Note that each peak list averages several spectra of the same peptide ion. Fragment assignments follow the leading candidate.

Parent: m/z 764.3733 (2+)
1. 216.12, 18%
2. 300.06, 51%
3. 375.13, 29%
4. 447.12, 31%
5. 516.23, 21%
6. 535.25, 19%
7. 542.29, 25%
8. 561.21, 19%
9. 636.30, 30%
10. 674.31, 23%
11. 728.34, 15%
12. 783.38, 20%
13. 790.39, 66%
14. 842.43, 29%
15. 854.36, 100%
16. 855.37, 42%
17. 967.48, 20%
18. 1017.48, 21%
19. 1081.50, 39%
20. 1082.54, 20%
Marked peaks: {"216.12": "y2-H2O+", "300.06": "b3+", "447.12": "b4+", "535.25": "y5+", "561.21": "b5+", "636.30": "y6+", "674.31": "b6+", "728.34": "b7-NH3+", "783.38": "y7+", "854.36": "y8+", "855.37": "y8+ isotope", "967.48": "y9+", "1081.50": "y10+", "1082.54": "y10+ isotope"}
ID: ADLM[+15.9949]NIAM[+15.9949]TTLSSK
Reliability: very strong
PTMs: oxidation on M4 and oxidation on M8; Explained intensity: 70%; Bonds covered: 7 of 13

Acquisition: Origin (species): Zea mays. Acquired with HCD fragmentation. Fragment m/z values are accurate only to about 0.5.